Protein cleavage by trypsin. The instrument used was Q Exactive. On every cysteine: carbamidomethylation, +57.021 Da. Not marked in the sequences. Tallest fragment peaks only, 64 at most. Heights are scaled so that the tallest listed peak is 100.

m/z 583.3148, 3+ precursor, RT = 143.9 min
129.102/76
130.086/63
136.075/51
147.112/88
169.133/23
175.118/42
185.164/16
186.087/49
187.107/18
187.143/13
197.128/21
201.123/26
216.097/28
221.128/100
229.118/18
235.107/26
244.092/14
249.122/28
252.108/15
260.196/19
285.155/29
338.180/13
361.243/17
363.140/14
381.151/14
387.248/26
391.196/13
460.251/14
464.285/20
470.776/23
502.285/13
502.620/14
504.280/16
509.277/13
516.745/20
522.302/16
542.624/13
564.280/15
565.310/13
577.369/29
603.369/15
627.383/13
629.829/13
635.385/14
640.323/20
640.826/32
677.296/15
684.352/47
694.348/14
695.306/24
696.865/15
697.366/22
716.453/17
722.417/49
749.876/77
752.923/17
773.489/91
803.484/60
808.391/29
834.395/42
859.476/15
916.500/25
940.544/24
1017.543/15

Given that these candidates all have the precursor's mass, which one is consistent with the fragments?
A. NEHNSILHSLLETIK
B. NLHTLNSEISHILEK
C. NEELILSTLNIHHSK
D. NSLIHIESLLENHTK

A; NEHNSILHSLLETIK. In terms of matched b and y ions, the counts are 16 for A, 1 for B, 3 for C and 3 for D.

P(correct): 0.99
Fragment ions: y1-H2O+ at 129.102, y1-NH3+ at 130.086, y1+ at 147.112, a2+ at 216.097, b2+ at 244.092, y2+ at 260.196, y3+ at 361.243, b3-H2O+ at 363.140, b3+ at 381.151, y8++ at 470.776, y13+++ at 502.285, y13+++ isotope at 502.620, b9++ at 516.745, b10-H2O++ at 564.280, y5+ at 603.369, b11++ at 629.829, b6-H2O+ at 677.296, b12++ at 694.348, b6+ at 695.306, y6+ at 716.453, y13++ at 752.923, y7+ at 803.484, b7+ at 808.391, y8+ at 940.544
Apparently also in the isolation window: KFDLSQDVIDFTGHSLALYR/4 at m/z 582.05, with y1+ at 175.118, y2+ at 338.180, b3+ at 391.196, b4+ at 504.280, y4+ at 522.302, y5+ at 635.385, y6+ at 722.417, b7+ at 834.395, y7+ at 859.476, y8+ at 916.500, y9+ at 1017.543